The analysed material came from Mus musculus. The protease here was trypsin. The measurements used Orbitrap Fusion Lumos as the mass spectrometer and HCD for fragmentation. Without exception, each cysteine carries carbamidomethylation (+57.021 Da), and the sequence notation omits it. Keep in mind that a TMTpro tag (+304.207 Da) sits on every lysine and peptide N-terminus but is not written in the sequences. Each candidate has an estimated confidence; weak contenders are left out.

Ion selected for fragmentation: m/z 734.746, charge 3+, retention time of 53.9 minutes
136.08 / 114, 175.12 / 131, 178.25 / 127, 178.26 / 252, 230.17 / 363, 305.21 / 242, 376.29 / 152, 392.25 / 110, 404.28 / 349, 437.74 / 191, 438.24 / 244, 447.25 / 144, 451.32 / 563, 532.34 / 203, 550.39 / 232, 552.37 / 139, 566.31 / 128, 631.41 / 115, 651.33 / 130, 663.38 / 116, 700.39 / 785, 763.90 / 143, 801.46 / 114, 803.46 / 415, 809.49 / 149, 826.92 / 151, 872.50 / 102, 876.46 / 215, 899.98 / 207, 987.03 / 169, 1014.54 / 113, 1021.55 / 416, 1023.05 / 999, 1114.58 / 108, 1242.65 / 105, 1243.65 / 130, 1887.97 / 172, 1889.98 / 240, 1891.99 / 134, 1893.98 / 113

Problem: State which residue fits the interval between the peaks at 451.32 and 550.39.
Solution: The gap is 99.07, which matches valine (V), residue mass 99.07.

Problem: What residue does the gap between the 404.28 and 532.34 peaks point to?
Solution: Measured gap 128.06 versus residue mass 128.06: a match to glutamine (Q).

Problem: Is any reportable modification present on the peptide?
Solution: Negative.

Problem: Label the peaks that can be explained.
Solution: 136.08 is Imm-Y, 305.21 is intact tag, 376.29 is a1, 404.28 is b1, 451.32 is y1, 532.34 is b2, 550.39 is y2, 566.31 is b8^2, 631.41 is b3, 700.39 is y9^2, 803.46 is b5, 809.49 is y4, 826.92 is b12^2, 876.46 is b13^2, 899.98 is y13^2, 1114.58 is b8-17

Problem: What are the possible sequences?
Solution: VQVGDGRDYVCVVK
How sure: 99%